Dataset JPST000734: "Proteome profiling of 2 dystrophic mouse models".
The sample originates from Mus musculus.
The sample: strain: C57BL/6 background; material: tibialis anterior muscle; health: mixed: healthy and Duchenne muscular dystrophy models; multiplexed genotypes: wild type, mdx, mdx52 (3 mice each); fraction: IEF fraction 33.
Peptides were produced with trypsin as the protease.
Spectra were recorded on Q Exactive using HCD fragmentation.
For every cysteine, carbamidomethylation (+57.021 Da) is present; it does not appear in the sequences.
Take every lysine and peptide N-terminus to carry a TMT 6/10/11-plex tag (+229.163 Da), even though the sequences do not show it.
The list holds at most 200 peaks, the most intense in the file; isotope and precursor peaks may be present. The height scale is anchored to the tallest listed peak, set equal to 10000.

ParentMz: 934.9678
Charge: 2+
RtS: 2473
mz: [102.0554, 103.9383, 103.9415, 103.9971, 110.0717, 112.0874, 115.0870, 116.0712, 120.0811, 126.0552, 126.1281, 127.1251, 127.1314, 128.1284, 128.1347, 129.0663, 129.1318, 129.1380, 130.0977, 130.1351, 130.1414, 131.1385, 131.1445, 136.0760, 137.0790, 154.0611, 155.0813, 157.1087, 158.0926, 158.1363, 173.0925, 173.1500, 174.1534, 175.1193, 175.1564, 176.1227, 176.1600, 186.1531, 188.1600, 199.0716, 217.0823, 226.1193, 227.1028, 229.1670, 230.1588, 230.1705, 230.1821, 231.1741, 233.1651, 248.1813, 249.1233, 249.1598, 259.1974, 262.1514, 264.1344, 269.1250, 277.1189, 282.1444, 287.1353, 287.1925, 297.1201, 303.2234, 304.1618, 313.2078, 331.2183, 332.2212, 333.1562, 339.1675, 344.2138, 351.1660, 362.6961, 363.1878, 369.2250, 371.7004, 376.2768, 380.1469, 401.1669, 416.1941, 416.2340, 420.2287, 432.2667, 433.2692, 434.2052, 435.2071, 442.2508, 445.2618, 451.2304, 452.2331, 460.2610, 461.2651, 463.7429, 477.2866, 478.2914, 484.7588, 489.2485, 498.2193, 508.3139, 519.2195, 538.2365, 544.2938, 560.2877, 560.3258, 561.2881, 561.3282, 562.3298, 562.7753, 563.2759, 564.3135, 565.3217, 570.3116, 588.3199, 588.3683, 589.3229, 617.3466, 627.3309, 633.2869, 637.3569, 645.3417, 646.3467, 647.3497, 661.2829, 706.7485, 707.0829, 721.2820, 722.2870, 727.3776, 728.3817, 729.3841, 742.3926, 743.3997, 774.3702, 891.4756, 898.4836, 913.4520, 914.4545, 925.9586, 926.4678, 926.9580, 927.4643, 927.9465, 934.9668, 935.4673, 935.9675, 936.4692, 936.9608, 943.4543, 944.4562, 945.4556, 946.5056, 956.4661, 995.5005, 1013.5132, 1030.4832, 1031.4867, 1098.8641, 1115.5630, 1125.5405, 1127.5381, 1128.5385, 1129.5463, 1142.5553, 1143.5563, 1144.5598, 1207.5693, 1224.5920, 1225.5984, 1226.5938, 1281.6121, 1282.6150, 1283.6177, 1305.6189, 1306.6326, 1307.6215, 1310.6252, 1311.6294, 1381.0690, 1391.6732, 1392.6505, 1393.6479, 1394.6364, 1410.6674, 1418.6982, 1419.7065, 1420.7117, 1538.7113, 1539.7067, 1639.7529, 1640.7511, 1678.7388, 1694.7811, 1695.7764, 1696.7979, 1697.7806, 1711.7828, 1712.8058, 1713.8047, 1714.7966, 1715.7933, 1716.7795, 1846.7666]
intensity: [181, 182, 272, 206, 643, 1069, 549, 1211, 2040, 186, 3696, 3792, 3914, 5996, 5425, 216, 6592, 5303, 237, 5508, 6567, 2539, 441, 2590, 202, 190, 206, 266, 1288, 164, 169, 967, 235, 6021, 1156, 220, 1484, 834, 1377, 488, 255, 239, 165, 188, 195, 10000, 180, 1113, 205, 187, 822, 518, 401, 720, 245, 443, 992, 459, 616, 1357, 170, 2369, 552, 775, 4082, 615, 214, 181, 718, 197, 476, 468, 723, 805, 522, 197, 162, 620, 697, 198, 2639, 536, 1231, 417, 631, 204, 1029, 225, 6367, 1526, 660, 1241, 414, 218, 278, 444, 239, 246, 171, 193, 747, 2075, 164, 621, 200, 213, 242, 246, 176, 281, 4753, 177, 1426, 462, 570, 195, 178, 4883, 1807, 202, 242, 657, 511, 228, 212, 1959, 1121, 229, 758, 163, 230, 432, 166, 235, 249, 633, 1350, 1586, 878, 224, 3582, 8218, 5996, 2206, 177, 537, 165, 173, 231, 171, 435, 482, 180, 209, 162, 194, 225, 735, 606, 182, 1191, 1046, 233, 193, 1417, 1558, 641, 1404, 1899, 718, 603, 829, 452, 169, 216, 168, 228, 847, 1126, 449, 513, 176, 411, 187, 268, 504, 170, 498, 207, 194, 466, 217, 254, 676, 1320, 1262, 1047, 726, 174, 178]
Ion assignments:
y1	175.1193
y2	304.1618
y3	451.2304
y4	564.3135
y5	727.3776
y7	943.4543
y8	1030.4832
y9	1127.5381
y10	1224.5920
y11	1281.6121
y13	1538.7113
b1	331.2183
b2	460.2610
b3	588.3199
b4	645.3417
b5	742.3926
b8	1013.5132
b9	1142.5553
b10	1305.6189
b11	1418.6982
y1-H2O	157.1087
y1-NH3	158.0926
y2-NH3	287.1353
y3-NH3	434.2052
y10-NH3	1207.5693
y12-H2O	1391.6732
y12-NH3	1392.6505
b2-H2O	442.2508
b3-H2O	570.3116
b4-H2O	627.3309
b8-H2O	995.5005
a1	303.2234
a2	432.2667
a3	560.3258
a4	617.3466
parent-H2O(2+)	925.9586
parent(2+)	934.9668
int GP	155.0813
int SE-H2O	199.0716
int SE	217.0823
int FE-CO	249.1233
int PPS-H2O	264.1344
int FE	277.1189
int PPS	282.1444
int GPPS	339.1675
int SEY	380.1469
int PSSE	401.1669
int PPSSE	498.2193
int PPSSEY	661.2829
immonium E	102.0554
immonium R-NH3	112.0874
immonium F	120.0811
immonium Y	136.0760
tag ion	230.1705
reporter	126.1281
reporter	127.1251
reporter	127.1314
reporter	128.1284
reporter	128.1347
reporter	129.1318
reporter	129.1380
reporter	130.1351
reporter	130.1414
reporter	131.1385
reporter	131.1445
immonium Y M+1	137.0790
y1 M+1	176.1227
tag ion M+1	231.1741
b1 M+1	332.2212
a2 M+1	433.2692
y3-NH3 M+1	435.2071
y3 M+1	452.2331
b2 M+1	461.2651
a3 M+1	561.3282
a3 M+2	562.3298
y4 M+1	565.3217
b3 M+1	589.3229
b4 M+1	646.3467
b4 M+2	647.3497
y5 M+1	728.3817
y5 M+2	729.3841
b5 M+1	743.3997
parent-H2O(2+) M+1	926.4678
y7 M+1	944.4562
y7 M+2	945.4556
y8 M+1	1031.4867
y9 M+1	1128.5385
y9 M+2	1129.5463
b9 M+1	1143.5563
b9 M+2	1144.5598
y10 M+1	1225.5984
y10 M+2	1226.5938
y11 M+1	1282.6150
y11 M+2	1283.6177
b10 M+1	1306.6326
y12-NH3 M+1	1393.6479
First choice: TEQGPPSSEYIFER
How sure: 0.99
Mods: only the fixed ones
Monoisotopic mass: 1867.9155 Da
Share of listed intensity explained: 71%
Cleavages seen: 13 of 13
From protein: Ornithine aminotransferase, mitochondrial (Oat, P29758)
Residues: 33-46
Organism: Mus musculus
Neutral mass: 1867.921 Da
Residues the ladder does not order: none